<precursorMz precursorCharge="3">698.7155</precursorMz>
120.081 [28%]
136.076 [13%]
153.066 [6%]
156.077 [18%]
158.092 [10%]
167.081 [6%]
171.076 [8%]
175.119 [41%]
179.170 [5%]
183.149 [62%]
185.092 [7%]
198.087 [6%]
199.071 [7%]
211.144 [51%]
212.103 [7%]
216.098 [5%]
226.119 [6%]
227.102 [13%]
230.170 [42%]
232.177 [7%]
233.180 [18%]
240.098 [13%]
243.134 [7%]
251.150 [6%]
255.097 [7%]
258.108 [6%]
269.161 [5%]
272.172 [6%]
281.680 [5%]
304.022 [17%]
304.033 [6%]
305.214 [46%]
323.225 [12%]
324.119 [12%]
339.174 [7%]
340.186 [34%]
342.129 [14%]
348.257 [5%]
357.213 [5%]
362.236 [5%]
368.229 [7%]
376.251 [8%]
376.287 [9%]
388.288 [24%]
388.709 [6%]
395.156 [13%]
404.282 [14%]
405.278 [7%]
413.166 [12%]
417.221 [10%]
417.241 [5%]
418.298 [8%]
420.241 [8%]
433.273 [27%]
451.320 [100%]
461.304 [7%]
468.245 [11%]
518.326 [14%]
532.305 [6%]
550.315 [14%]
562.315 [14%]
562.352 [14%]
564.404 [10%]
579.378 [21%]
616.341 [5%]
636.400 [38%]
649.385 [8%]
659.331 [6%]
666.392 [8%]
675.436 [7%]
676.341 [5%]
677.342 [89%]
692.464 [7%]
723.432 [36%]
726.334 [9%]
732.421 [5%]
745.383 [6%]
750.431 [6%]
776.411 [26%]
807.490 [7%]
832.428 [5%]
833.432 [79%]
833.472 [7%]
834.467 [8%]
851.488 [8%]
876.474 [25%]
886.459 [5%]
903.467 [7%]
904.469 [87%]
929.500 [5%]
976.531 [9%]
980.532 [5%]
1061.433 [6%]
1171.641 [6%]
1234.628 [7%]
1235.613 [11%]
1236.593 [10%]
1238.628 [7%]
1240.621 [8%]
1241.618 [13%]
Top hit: [TMTpro]-QEDVGAPLEQSGQK[TMTpro] (very high, 99%)
Calculated monoisotopic mass: 2093.1250 Da; Share of listed intensity explained: 46%; Backbone bonds with an ion: 12 of 13
Peak annotations:
  451.320 y1
  579.378 y2
  636.400 y3
  723.432 y4
  851.488 y5
  980.532 y6
  433.273 b1
  562.315 b2
  677.342 b3
  776.411 b4
  833.432 b5
  904.469 b6
  562.352 y2-NH3
  281.680 y2-NH3^2+
  833.472 y5-H2O
  834.467 y5-NH3
  417.241 y5-H2O^2+
  659.331 b3-H2O
  886.459 b6-H2O
  405.278 a1
  876.474 a6
  226.119 internal GAP
  340.186 internal PLE
  468.245 internal PLEQ
  305.214 intact tag

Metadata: Organism: Rattus norvegicus. Sample conditions: strain: Wistar (RjHan:WI), male; material: liver; fraction: 2. Enzyme used for proteolysis: trypsin. Fragmentation: HCD; instrument: Q Exactive HF.